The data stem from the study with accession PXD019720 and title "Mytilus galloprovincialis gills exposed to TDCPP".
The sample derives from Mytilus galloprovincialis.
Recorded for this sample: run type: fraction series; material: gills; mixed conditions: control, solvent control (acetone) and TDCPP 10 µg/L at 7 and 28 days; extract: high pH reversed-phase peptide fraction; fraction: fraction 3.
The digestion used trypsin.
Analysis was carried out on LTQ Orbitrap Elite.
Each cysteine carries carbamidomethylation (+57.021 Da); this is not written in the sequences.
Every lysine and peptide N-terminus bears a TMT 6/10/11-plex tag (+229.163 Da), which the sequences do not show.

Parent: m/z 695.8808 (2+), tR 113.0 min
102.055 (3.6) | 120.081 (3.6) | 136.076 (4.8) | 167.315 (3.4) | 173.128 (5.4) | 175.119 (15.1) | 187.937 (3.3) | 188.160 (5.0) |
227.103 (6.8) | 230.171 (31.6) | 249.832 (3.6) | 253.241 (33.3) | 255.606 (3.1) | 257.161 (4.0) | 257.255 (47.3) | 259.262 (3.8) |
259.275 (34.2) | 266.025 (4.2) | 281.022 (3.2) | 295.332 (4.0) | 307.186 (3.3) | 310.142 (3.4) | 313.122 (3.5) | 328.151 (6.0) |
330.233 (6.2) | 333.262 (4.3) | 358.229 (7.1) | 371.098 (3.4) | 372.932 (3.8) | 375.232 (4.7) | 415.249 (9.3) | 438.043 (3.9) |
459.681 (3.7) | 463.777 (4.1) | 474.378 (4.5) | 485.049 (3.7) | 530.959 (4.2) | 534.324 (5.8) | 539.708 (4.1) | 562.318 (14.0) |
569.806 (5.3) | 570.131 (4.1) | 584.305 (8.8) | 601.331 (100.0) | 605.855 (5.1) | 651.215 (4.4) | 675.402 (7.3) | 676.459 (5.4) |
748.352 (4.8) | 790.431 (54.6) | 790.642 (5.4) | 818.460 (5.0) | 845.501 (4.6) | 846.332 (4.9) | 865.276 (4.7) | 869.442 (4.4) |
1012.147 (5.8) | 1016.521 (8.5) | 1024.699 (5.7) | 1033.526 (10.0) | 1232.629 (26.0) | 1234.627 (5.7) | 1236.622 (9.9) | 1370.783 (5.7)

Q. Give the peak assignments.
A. E immonium (102.055); F immonium (120.081); y1 (175.119); internal PE (227.103); tag ion (230.171); y2-NH3 (257.161); internal PET-H2O (310.142); internal PET (328.151); a1 (330.233); b1 (358.229); y3 (375.232); b2 (415.249); a3 (534.324); b3 (562.318); y5-NH3 (584.305); y5 (601.331); b4 (675.402); b5 (790.431); b7 (1016.521); y9 (1033.526)

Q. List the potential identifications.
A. QGFLDPETVR - almost certain, 99%

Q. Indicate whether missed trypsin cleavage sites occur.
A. It has none.

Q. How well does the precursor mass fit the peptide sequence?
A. Computed m/z 695.8800, giving +1.1 ppm error.

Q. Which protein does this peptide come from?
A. EF-hand domain-containing family member C2 (MGAL_10B036498, A0A8B6EYR0), residues 534 to 543.

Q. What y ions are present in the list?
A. y1, y3, y5 and y9.